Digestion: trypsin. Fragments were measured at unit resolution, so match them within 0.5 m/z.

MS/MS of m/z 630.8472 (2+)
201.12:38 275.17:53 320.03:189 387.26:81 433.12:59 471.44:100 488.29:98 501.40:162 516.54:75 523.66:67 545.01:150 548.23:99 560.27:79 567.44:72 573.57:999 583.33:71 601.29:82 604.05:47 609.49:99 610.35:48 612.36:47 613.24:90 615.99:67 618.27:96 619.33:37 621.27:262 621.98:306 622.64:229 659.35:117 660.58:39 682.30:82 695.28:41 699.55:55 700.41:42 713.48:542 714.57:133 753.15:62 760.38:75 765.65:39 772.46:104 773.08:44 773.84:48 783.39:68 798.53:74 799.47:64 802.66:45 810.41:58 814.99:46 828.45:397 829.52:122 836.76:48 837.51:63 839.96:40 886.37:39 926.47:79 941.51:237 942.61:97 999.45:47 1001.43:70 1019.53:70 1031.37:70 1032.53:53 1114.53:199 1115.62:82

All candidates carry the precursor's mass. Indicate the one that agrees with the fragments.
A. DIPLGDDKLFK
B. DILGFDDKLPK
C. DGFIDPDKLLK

Choice C (DGFIDPDKLLK). The counts of b and y ions that match are 5 for A, 4 for B and 14 for C.

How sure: near certain
Explained peaks: [(501.40, "y4"), (713.48, "y6 +PD"), (828.45, "y7 +D"), (941.51, "y8 +I"), (471.44, "y8 2+"), (545.01, "y9 2+ +F"), (573.57, "y10 2+ +G"), (320.03, "b3 +DGF"), (433.12, "b4 +I"), (548.23, "b5 +D"), (760.38, "b7 +PD"), (1001.43, "b9 +KL"), (1114.53, "b10 +L"), (810.41, "y7-H2O"), (621.98, "prec-H2O 2+"), (622.64, "prec-NH3 2+"), (714.57, "y6 isotope"), (829.52, "y7 isotope"), (942.61, "y8 isotope"), (1115.62, "b10 isotope")]